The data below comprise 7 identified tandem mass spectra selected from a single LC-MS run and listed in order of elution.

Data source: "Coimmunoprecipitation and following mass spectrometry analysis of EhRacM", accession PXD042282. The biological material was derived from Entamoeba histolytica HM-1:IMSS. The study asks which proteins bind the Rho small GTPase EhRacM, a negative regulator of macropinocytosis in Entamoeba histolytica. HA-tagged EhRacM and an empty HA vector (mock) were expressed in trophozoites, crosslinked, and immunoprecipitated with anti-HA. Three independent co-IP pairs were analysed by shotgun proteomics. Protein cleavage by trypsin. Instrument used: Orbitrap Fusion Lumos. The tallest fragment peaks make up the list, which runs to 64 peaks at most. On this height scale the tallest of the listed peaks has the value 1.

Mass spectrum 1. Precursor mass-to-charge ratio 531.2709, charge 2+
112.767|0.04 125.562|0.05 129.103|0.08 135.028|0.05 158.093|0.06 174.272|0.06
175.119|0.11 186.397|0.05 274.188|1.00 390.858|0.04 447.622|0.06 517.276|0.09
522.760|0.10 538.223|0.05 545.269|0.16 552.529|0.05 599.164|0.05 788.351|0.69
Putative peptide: RSVSDQDVR
Confidence: strong
Lower-ranked matches: nothing close
Calculated mass: 1060.5261 Da
Share of listed intensity explained: 79%
Backbone bonds with an ion: 3 of 8
Protein match: Cell division cycle protein 48, putative (EHI_045120, C4LTC5)
Organism: Entamoeba histolytica
Order taken from the database: R1-D5, Q6-D7
Fragment assignments:
112.767|0.04[?] 125.562|0.05[?] 129.103|0.08[?] 135.028|0.05[?] 158.093|0.06[y1-NH3] 174.272|0.06[?]
175.119|0.11[y1] 186.397|0.05[?] 274.188|1.00[y2] 390.858|0.04[?] 447.622|0.06[?] 517.276|0.09[y4]
522.760|0.10[prec-NH3^2] 538.223|0.05[?] 545.269|0.16[b5] 552.529|0.05[?] 599.164|0.05[?] 788.351|0.69[b7]

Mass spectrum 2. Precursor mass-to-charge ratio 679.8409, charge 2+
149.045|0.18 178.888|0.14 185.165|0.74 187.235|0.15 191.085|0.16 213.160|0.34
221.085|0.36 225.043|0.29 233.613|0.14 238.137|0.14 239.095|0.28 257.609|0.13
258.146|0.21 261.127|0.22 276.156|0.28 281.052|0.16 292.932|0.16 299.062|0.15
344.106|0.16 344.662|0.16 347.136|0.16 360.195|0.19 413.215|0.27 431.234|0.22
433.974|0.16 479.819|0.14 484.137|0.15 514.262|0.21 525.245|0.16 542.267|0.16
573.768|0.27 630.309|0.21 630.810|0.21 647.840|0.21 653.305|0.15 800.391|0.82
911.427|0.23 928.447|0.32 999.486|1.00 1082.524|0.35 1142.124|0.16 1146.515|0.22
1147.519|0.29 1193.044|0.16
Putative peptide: VLM(ox)AQANTTHEK
Confidence: very strong
Lower-ranked matches: nothing close
Calculated mass: 1357.6660 Da
Share of listed intensity explained: 65%
Backbone bonds with an ion: 8 of 11
Protein match: Alpha-NAC protein, putative (EHI_083250, C4M758)
Organism: Entamoeba histolytica
Order taken from the database: A6-T8, E11-K12
Fragment assignments:
149.045|0.18[?] 178.888|0.14[?] 185.165|0.74[a2] 187.235|0.15[?] 191.085|0.16[?] 213.160|0.34[b2]
221.085|0.36[?] 225.043|0.29[?] 233.613|0.14[?] 238.137|0.14[?] 239.095|0.28[?] 257.609|0.13[?]
258.146|0.21[y2-H2O] 261.127|0.22[internal LM(ox)] 276.156|0.28[y2] 281.052|0.16[?] 292.932|0.16[?] 299.062|0.15[?]
344.106|0.16[?] 344.662|0.16[?] 347.136|0.16[internal M(ox)AQ] 360.195|0.19[b3] 413.215|0.27[y3] 431.234|0.22[b4]
433.974|0.16[?] 479.819|0.14[?] 484.137|0.15[?] 514.262|0.21[y4] 525.245|0.16[?] 542.267|0.16[b10^2]
573.768|0.27[y10^2] 630.309|0.21[y11^2] 630.810|0.21[y11^2+i] 647.840|0.21[prec-CH4SO^2] 653.305|0.15[?] 800.391|0.82[y7]
911.427|0.23[y8-NH3] 928.447|0.32[y8] 999.486|1.00[y9] 1082.524|0.35[y10-CH4SO] 1142.124|0.16[?] 1146.515|0.22[y10]
1147.519|0.29[y10+i] 1193.044|0.16[?]

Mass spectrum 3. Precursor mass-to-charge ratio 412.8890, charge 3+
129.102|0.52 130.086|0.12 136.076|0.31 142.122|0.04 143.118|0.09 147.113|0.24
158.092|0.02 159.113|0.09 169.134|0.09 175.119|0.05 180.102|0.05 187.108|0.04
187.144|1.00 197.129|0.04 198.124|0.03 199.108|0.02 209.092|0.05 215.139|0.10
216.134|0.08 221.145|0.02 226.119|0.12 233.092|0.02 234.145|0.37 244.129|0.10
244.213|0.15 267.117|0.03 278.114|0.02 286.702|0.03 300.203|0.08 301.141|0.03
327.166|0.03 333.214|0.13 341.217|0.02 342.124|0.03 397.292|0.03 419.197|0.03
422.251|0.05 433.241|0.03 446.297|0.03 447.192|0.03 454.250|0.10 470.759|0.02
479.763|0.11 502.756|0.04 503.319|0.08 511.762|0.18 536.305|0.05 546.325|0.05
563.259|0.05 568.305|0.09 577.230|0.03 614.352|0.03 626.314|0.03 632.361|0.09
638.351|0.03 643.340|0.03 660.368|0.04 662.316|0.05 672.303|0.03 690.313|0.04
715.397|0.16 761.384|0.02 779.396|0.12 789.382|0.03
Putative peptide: TLDKM(ox)EGIVSK
Confidence: very strong
Lower-ranked matches: nothing close
Calculated mass: 1235.6431 Da
Share of listed intensity explained: 69%
Backbone bonds with an ion: 10 of 10
Protein match: LIM zinc finger domain containing protein (EHI_161940, C4M6N7)
Organism: Entamoeba histolytica
Order taken from the database: none
Fragment assignments:
129.102|0.52[y1-H2O] 130.086|0.12[y1-NH3] 136.076|0.31[?] 142.122|0.04[?] 143.118|0.09[?] 147.113|0.24[y1]
158.092|0.02[?] 159.113|0.09[internal VS-CO] 169.134|0.09[?] 175.119|0.05[?] 180.102|0.05[?] 187.108|0.04[internal VS]
187.144|1.00[a2] 197.129|0.04[b2-H2O] 198.124|0.03[?] 199.108|0.02[?] 209.092|0.05[?] 215.139|0.10[b2]
216.134|0.08[y2-H2O] 221.145|0.02[?] 226.119|0.12[?] 233.092|0.02[?] 234.145|0.37[y2] 244.129|0.10[internal DK]
244.213|0.15[?] 267.117|0.03[?] 278.114|0.02[?] 286.702|0.03[?] 300.203|0.08[?] 301.141|0.03[?]
327.166|0.03[?] 333.214|0.13[y3] 341.217|0.02[?] 342.124|0.03[?] 397.292|0.03[?] 419.197|0.03[?]
422.251|0.05[y8-CH4SO^2] 433.241|0.03[?] 446.297|0.03[y4] 447.192|0.03[internal M(ox)EGI] 454.250|0.10[y8^2] 470.759|0.02[?]
479.763|0.11[y9-CH4SO^2] 502.756|0.04[y9-H2O^2] 503.319|0.08[y5] 511.762|0.18[y9^2] 536.305|0.05[y10-CH4SO^2] 546.325|0.05[?]
563.259|0.05[?] 568.305|0.09[y10^2] 577.230|0.03[?] 614.352|0.03[y6-H2O] 626.314|0.03[?] 632.361|0.09[y6]
638.351|0.03[?] 643.340|0.03[?] 660.368|0.04[?] 662.316|0.05[?] 672.303|0.03[?] 690.313|0.04[?]
715.397|0.16[y7-CH4SO] 761.384|0.02[y7-H2O] 779.396|0.12[y7] 789.382|0.03[?]

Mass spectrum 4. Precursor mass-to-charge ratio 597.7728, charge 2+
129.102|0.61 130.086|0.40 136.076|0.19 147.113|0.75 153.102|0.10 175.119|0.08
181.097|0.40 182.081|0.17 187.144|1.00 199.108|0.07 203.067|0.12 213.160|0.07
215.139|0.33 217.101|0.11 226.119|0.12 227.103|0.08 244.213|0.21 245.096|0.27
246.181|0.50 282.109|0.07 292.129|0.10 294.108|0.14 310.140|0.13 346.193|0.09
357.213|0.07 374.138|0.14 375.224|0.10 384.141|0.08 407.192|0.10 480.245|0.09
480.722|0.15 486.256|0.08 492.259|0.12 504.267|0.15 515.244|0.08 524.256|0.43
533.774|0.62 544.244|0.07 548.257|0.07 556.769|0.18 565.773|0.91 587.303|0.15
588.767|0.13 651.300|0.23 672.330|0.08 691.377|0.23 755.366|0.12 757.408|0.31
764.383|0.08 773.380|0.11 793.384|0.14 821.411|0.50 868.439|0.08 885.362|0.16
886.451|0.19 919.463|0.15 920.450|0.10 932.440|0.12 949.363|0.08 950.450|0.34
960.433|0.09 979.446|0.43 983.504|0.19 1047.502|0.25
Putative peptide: M(ox)PEGLM(ox)EEVK
Confidence: very strong
Lower-ranked matches: nothing close
Calculated mass: 1193.5308 Da
Share of listed intensity explained: 58%
Backbone bonds with an ion: 9 of 9
Order taken from the database: none
Fragment assignments:
129.102|0.61[y1-H2O] 130.086|0.40[y1-NH3] 136.076|0.19[?] 147.113|0.75[y1] 153.102|0.10[?] 175.119|0.08[?]
181.097|0.40[b2-CH4SO] 182.081|0.17[?] 187.144|1.00[?] 199.108|0.07[?] 203.067|0.12[?] 213.160|0.07[?]
215.139|0.33[?] 217.101|0.11[a2] 226.119|0.12[?] 227.103|0.08[?] 244.213|0.21[?] 245.096|0.27[b2]
246.181|0.50[y2] 282.109|0.07[?] 292.129|0.10[?] 294.108|0.14[?] 310.140|0.13[b3-CH4SO] 346.193|0.09[?]
357.213|0.07[y3-H2O] 374.138|0.14[b3] 375.224|0.10[y3] 384.141|0.08[?] 407.192|0.10[?] 480.245|0.09[b5-CH4SO]
480.722|0.15[?] 486.256|0.08[y4-H2O] 492.259|0.12[y9-CH4SO^2] 504.267|0.15[y4] 515.244|0.08[?] 524.256|0.43[y9^2]
533.774|0.62[?] 544.244|0.07[b5] 548.257|0.07[?] 556.769|0.18[?] 565.773|0.91[prec-CH4SO^2] 587.303|0.15[y5-CH4SO]
588.767|0.13[prec-H2O^2] 651.300|0.23[y5] 672.330|0.08[?] 691.377|0.23[?] 755.366|0.12[?] 757.408|0.31[y7-CH4SO]
764.383|0.08[y6] 773.380|0.11[?] 793.384|0.14[?] 821.411|0.50[y7] 868.439|0.08[?] 885.362|0.16[b8-CH4SO]
886.451|0.19[y8-CH4SO] 919.463|0.15[?] 920.450|0.10[?] 932.440|0.12[y8-H2O] 949.363|0.08[b8] 950.450|0.34[y8]
960.433|0.09[?] 979.446|0.43[?] 983.504|0.19[y9-CH4SO] 1047.502|0.25[y9]

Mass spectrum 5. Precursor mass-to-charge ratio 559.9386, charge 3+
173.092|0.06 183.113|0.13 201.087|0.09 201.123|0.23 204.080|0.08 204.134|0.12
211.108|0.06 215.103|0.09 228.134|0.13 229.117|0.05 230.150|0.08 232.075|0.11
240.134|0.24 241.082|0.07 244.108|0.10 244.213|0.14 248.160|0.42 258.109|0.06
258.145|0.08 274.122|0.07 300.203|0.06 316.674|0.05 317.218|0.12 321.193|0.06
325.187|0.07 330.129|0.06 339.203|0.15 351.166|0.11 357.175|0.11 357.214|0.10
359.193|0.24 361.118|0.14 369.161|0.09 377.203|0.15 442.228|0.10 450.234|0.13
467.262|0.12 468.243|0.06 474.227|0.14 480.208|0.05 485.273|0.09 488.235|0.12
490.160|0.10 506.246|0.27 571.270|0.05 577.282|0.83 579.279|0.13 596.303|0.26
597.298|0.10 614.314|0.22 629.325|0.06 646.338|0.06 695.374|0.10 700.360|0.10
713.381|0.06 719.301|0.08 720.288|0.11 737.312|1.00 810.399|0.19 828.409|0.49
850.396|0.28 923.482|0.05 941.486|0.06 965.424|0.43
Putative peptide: EKVQEVDLC(cam)AEETK
Confidence: very strong
Lower-ranked matches: nothing close
Calculated mass: 1676.7927 Da
Share of listed intensity explained: 81%
Backbone bonds with an ion: 11 of 13
Order taken from the database: E1-K2, T13-K14
Fragment assignments:
173.092|0.06[internal AE-CO] 183.113|0.13[?] 201.087|0.09[internal AE] 201.123|0.23[internal EV-CO] 204.080|0.08[internal C(cam)A-CO] 204.134|0.12[?]
211.108|0.06[internal EV-H2O] 215.103|0.09[internal VD] 228.134|0.13[internal VQ] 229.117|0.05[internal EV] 230.150|0.08[a2] 232.075|0.11[internal C(cam)A]
240.134|0.24[b2-H2O] 241.082|0.07[?] 244.108|0.10[?] 244.213|0.14[?] 248.160|0.42[y2] 258.109|0.06[internal QE]
258.145|0.08[b2] 274.122|0.07[internal LC(cam)] 300.203|0.06[?] 316.674|0.05[?] 317.218|0.12[?] 321.193|0.06[?]
325.187|0.07[?] 330.129|0.06[internal AEE] 339.203|0.15[b3-H2O] 351.166|0.11[?] 357.175|0.11[internal VQE] 357.214|0.10[b3]
359.193|0.24[y3-H2O] 361.118|0.14[internal C(cam)AE] 369.161|0.09[y6^2] 377.203|0.15[y3] 442.228|0.10[?] 450.234|0.13[?]
467.262|0.12[b4-H2O] 468.243|0.06[b4-NH3] 474.227|0.14[y12^3] 480.208|0.05[?] 485.273|0.09[b4] 488.235|0.12[y4-H2O]
490.160|0.10[internal C(cam)AEE] 506.246|0.27[y4] 571.270|0.05[?] 577.282|0.83[y5] 579.279|0.13[?] 596.303|0.26[b5-H2O]
597.298|0.10[?] 614.314|0.22[b5] 629.325|0.06[?] 646.338|0.06[?] 695.374|0.10[b6-H2O] 700.360|0.10[?]
713.381|0.06[b6] 719.301|0.08[y6-H2O] 720.288|0.11[y6-NH3] 737.312|1.00[y6] 810.399|0.19[b7-H2O] 828.409|0.49[b7]
850.396|0.28[y7] 923.482|0.05[b8-H2O] 941.486|0.06[b8] 965.424|0.43[y8]

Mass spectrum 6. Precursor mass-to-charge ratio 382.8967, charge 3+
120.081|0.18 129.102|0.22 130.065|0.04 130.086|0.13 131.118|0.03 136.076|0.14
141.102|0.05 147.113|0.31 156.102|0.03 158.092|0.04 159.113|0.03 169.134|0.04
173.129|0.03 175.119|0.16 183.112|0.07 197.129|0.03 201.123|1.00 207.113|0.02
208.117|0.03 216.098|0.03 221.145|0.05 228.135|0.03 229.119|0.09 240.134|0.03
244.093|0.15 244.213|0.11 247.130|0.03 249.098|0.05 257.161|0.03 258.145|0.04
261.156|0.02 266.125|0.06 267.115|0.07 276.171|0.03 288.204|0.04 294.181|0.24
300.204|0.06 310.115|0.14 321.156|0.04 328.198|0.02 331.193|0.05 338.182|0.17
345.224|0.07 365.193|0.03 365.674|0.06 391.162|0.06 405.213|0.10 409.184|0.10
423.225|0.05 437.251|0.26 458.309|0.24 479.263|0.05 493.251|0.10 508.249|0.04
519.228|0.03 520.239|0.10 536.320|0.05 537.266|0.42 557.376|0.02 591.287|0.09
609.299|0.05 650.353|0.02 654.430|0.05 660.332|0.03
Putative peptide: VQHQPVLGLR
Confidence: strong
Lower-ranked matches: nothing close
Calculated mass: 1145.6669 Da
Share of listed intensity explained: 14%
Backbone bonds with an ion: 8 of 9
Protein match: Rho GDP exchange inhibitor, putative (EHI_147570, C4M6L6)
Organism: Entamoeba histolytica
Order taken from the database: V1-Q2
Fragment assignments:
120.081|0.18[?] 129.102|0.22[?] 130.065|0.04[?] 130.086|0.13[?] 131.118|0.03[?] 136.076|0.14[?]
141.102|0.05[?] 147.113|0.31[?] 156.102|0.03[?] 158.092|0.04[y1-NH3] 159.113|0.03[?] 169.134|0.04[?]
173.129|0.03[?] 175.119|0.16[y1] 183.112|0.07[?] 197.129|0.03[?] 201.123|1.00[?] 207.113|0.02[?]
208.117|0.03[?] 216.098|0.03[?] 221.145|0.05[y4-NH3^2] 228.135|0.03[b2] 229.119|0.09[?] 240.134|0.03[?]
244.093|0.15[?] 244.213|0.11[?] 247.130|0.03[b4^2] 249.098|0.05[?] 257.161|0.03[?] 258.145|0.04[?]
261.156|0.02[?] 266.125|0.06[?] 267.115|0.07[?] 276.171|0.03[?] 288.204|0.04[y2] 294.181|0.24[?]
300.204|0.06[?] 310.115|0.14[?] 321.156|0.04[?] 328.198|0.02[y3-NH3] 331.193|0.05[?] 338.182|0.17[?]
345.224|0.07[y3] 365.193|0.03[b3] 365.674|0.06[?] 391.162|0.06[?] 405.213|0.10[?] 409.184|0.10[?]
423.225|0.05[?] 437.251|0.26[?] 458.309|0.24[y4] 479.263|0.05[?] 493.251|0.10[b4] 508.249|0.04[?]
519.228|0.03[?] 520.239|0.10[?] 536.320|0.05[?] 537.266|0.42[?] 557.376|0.02[y5] 591.287|0.09[?]
609.299|0.05[?] 650.353|0.02[?] 654.430|0.05[y6] 660.332|0.03[?]
Probable co-eluting peptide: DGHVVTVVYR, 3+, precursor 382.21. Ions: b3 310.115, y2 338.182, b4 409.184, y3 437.251, b5 508.249, y4 536.320, b6 609.299

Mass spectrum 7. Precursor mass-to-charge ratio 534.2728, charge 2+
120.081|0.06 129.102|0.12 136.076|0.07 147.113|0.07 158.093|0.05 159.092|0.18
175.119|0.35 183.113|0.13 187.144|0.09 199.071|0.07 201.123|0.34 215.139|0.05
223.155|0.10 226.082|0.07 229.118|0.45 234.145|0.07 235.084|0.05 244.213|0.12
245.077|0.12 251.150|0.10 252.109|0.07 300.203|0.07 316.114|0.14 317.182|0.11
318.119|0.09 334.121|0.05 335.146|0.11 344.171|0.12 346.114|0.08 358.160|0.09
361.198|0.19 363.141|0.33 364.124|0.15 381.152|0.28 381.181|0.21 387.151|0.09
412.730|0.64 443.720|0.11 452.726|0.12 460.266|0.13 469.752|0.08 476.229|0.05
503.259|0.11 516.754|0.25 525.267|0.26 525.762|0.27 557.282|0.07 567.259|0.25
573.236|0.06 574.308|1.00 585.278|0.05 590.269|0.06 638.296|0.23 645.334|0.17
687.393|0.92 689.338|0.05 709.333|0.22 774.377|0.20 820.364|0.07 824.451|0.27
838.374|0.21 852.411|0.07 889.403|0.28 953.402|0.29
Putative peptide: ENHLNVWR
Confidence: very strong
Lower-ranked matches: nothing close
Calculated mass: 1066.5308 Da
Share of listed intensity explained: 51%
Backbone bonds with an ion: 7 of 7
Protein match: Nuclease domain containing protein (EHI_101240, C4M8B5)
Organism: Entamoeba histolytica
Order taken from the database: none
Fragment assignments:
120.081|0.06[?] 129.102|0.12[?] 136.076|0.07[?] 147.113|0.07[?] 158.093|0.05[y1-NH3] 159.092|0.18[W immonium]
175.119|0.35[y1] 183.113|0.13[?] 187.144|0.09[?] 199.071|0.07[?] 201.123|0.34[?] 215.139|0.05[?]
223.155|0.10[internal HL-CO] 226.082|0.07[b2-H2O] 229.118|0.45[?] 234.145|0.07[?] 235.084|0.05[?] 244.213|0.12[?]
245.077|0.12[?] 251.150|0.10[internal HL] 252.109|0.07[internal NH] 300.203|0.07[?] 316.114|0.14[?] 317.182|0.11[?]
318.119|0.09[?] 334.121|0.05[?] 335.146|0.11[?] 344.171|0.12[y2-NH3] 346.114|0.08[?] 358.160|0.09[?]
361.198|0.19[y2] 363.141|0.33[b3-H2O] 364.124|0.15[b3-NH3] 381.152|0.28[b3] 381.181|0.21[?] 387.151|0.09[?]
412.730|0.64[y6^2] 443.720|0.11[?] 452.726|0.12[?] 460.266|0.13[y3] 469.752|0.08[y7^2] 476.229|0.05[b4-H2O]
503.259|0.11[?] 516.754|0.25[?] 525.267|0.26[prec-H2O^2] 525.762|0.27[prec-NH3^2] 557.282|0.07[y4-NH3] 567.259|0.25[?]
573.236|0.06[?] 574.308|1.00[y4] 585.278|0.05[?] 590.269|0.06[b5-H2O] 638.296|0.23[?] 645.334|0.17[?]
687.393|0.92[y5] 689.338|0.05[b6-H2O] 709.333|0.22[?] 774.377|0.20[?] 820.364|0.07[?] 824.451|0.27[y6]
838.374|0.21[?] 852.411|0.07[?] 889.403|0.28[?] 953.402|0.29[?]